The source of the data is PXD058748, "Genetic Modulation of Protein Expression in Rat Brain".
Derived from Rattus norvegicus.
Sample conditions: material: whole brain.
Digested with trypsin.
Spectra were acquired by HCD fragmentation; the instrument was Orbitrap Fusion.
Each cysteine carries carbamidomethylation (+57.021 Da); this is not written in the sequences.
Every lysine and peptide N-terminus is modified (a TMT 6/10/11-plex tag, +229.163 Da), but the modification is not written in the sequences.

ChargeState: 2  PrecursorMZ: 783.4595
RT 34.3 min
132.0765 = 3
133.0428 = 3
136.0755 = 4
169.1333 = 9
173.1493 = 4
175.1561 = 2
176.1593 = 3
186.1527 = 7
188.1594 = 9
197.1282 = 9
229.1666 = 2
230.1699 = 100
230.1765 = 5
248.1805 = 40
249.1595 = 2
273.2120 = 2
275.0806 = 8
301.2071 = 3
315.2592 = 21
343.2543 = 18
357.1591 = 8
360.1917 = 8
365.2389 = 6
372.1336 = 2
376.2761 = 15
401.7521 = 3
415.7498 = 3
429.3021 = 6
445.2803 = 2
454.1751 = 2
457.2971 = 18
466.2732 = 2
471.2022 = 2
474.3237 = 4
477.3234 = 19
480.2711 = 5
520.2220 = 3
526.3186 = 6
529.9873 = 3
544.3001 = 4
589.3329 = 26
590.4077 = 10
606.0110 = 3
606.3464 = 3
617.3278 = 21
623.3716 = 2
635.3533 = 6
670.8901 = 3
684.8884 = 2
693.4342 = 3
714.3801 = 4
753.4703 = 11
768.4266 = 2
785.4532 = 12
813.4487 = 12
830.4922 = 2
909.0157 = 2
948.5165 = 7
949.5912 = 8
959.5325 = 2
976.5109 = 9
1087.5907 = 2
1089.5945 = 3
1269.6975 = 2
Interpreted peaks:
* 230.1699 = tag ion
* 589.3329 = a3
* 617.3278 = b3
* 315.2592 = a1
* 477.3234 = y2
* 457.2971 = b2
* 343.2543 = b1
* 376.2761 = y1
* 813.4487 = b5
* 785.4532 = a5
* 753.4703 = y4
* 590.4077 = y3
* 976.5109 = b6
* 360.1917 = internal PVY
* 949.5912 = y6
* 357.1591 = internal CPV
* 948.5165 = a6
* 429.3021 = a2
* 714.3801 = b4
* 136.0755 = Y immonium
* 133.0428 = C(cam) immonium
* 520.2220 = internal CPVY
* 1089.5945 = b7
* 471.2022 = internal NCPV
* 372.1336 = internal NCP
Top candidate: INCPVYITK
Probability correct: 0.99
Modified residues: only the fixed ones; Calculated monoisotopic mass: 1564.9053 Da; Precursor mass error: -0.5 ppm; Observed mass: 1564.904 Da; Residues the ladder does not order: none